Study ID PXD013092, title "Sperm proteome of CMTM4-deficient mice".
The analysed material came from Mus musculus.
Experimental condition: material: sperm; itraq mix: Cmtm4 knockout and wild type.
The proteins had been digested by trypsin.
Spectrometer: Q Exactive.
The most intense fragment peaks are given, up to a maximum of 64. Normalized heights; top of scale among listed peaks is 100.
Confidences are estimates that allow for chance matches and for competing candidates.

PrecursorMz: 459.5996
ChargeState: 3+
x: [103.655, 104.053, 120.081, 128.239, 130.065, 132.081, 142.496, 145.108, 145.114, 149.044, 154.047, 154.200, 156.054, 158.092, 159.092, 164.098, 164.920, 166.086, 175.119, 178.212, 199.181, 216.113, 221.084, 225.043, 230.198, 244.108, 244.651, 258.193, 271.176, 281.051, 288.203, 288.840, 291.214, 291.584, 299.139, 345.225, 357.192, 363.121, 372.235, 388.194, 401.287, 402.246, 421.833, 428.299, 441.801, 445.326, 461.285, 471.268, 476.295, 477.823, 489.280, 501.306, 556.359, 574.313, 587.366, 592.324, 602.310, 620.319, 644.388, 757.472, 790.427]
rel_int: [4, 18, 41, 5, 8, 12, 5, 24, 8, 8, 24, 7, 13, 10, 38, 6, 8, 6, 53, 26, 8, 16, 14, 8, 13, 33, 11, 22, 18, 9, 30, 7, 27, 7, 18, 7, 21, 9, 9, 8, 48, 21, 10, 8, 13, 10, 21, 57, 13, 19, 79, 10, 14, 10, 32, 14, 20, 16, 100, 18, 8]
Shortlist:
1. [iTRAQ4plex]-ISGSMLGWLIR [confident, 99%]
Modified residues: an iTRAQ 4-plex tag on the N-terminus | Formula: C60[13C]3H105N16[15N]O15S | Monoisotopic mass: 1375.7768 Da | Explained intensity: 63% | Bond coverage: 10 of 10 | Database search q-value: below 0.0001 | From protein: Bactericidal permeability-increasing protein (Bpi, Q67E05) | Species: Mus musculus | Neutral mass: 1375.777 Da | Stretches of unproven order: none
Peak annotations: 104.053 (imm. M), 145.108 (tag ion), 158.092 (y1-NH3), 159.092 (imm. W), 175.119 (y1), 216.113 (internal-GW-CO), 230.198 (a1), 244.108 (internal-GW), 258.193 (b1), 271.176 (y2-NH3), 288.203 (y2), 345.225 (b2), 357.192 (internal-LGW), 401.287 (y3), 402.246 (b3), 461.285 (a4), 471.268 (b4-H2O), 489.280 (b4), 587.366 (y4), 592.324 (a5), 602.310 (b5-H2O), 620.319 (b5), 644.388 (y5), 757.472 (y6), 790.427 (b7)